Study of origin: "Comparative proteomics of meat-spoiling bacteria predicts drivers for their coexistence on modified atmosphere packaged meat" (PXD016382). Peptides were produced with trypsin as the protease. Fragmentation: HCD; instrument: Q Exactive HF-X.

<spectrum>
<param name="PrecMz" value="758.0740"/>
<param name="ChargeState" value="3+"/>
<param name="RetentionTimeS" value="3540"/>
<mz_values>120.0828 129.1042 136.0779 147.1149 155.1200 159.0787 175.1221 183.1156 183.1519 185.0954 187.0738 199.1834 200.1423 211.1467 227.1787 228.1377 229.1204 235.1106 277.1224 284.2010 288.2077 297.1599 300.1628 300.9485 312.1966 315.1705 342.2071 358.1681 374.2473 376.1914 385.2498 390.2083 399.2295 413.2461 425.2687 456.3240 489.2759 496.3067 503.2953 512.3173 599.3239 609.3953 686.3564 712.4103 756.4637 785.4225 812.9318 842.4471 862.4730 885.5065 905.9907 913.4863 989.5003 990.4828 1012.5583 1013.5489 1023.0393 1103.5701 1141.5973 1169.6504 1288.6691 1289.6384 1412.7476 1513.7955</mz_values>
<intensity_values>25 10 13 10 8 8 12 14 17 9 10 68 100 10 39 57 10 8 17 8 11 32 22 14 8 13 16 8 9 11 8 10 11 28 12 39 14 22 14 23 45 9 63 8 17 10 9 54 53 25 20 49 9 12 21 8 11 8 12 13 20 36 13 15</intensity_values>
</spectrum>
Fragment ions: y1 = 175.1221; y2 = 288.2077; y3 = 425.2687; y4 = 496.3067; y5 = 609.3953; y6 = 756.4637; y7 = 885.5065; y10 = 1169.6504; y13 = 1412.7476; y14 = 1513.7955; y16 2+ = 862.4730; y17 2+ = 905.9907; y19 2+ = 1023.0393; b2 = 228.1377; b3 = 315.1705; b3-H2O = 297.1599; b8-H2O = 842.4471; a2 = 200.1423; int(PIT) = 312.1966; int(IEF) = 390.2083; int(SPIT) = 399.2295; imm(F) = 120.0828
Peptide call: NLSFSPITGGEGNIEFIAHLR
Chance of being right: 99%
Error: +15.6 ppm
Share of listed intensity explained: 41%
Backbone bonds with an ion: 14 of 20
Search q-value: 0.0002
Source protein: Putative 2'-O-ribose RNA methyltransferase (yqxC, A0A1D2JWQ7)
Location: 224-244
Measured neutral mass: 2271.200 Da
Residues whose order the peaks leave open: N1-L2, P6-I7, G9-E11, G12-I14
Probably co-isolated: ILFEVAGVPEDVAR/2 at m/z 757.92, with b2 = 227.1787; b3 = 374.2473; b4 = 503.2953; y6 = 686.3564; y7 = 785.4225; y9 = 913.4863; y10 = 1012.5583; y11 = 1141.5973; y12 = 1288.6691